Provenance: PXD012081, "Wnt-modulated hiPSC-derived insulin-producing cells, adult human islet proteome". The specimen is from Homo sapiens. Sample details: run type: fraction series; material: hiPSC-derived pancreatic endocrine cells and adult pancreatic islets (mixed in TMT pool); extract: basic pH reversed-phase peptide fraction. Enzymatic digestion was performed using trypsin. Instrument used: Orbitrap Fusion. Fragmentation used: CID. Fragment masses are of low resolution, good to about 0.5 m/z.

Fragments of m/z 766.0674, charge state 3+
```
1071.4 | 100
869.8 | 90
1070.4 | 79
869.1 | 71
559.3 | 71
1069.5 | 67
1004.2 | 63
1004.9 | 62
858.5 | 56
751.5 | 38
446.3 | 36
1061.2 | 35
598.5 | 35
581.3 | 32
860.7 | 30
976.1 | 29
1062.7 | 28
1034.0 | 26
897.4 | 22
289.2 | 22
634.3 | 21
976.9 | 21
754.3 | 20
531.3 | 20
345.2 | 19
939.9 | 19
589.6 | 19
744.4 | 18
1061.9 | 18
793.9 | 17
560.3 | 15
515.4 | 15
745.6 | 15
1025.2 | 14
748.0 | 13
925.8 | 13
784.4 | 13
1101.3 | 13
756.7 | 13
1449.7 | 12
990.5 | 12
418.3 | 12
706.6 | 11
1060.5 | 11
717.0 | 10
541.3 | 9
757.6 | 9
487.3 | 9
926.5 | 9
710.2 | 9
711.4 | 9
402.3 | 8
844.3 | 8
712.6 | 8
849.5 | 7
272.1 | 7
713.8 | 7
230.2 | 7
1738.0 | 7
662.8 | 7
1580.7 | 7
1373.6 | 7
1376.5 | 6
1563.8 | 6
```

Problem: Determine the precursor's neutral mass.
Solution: Computed: 2295.180 Da. Method: (m/z − 1.00728) × 3.

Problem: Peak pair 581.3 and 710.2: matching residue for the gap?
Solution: A difference of 128.9 is observed; it matches glutamate (E), residue mass 129.0.

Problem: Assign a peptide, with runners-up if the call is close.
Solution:
  [TMT6plex]-DTIPQTSEQK[TMT6plex]EYENR - very high, 99%

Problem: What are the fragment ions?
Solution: 289.2 [y_2 +NR] | 581.3 [y_4 +YE] | 710.2 [y_5 +E] | 598.5 [y_7^2+ +QK[TMT6plex]] | 662.8 [y_8^2+ +E] | 706.6 [y_9^2+ +S] | 756.7 [y_10^2+ +T] | 1738.0 [y_12 +PQ] | 869.8 [y_12^2+] | 926.5 [y_13^2+ +I] | 976.9 [y_14^2+ +T] | 345.2 [b_1 +[TMT6plex]-D] | 446.3 [b_2 +T] | 559.3 [b_3 +I] | 784.4 [b_5 +PQ] | 793.9 [b_10^2+] | 858.5 [b_11^2+ +E] | 939.9 [b_12^2+ +Y] | 1004.9 [b_13^2+ +E] | 1061.9 [b_14^2+ +N] | 272.1 [y_2-17] | 748.0 [y_10-18^2+] | 860.7 [y_12-18^2+] | 541.3 [b_3-18] | 849.5 [b_11-18^2+] | 531.3 [a_3] | 418.3 [y_3 or a_2] | 560.3 [b_3 M+1]

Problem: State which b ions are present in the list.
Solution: b1, b2, b3, b5, b10, b11, b12, b13 and b14.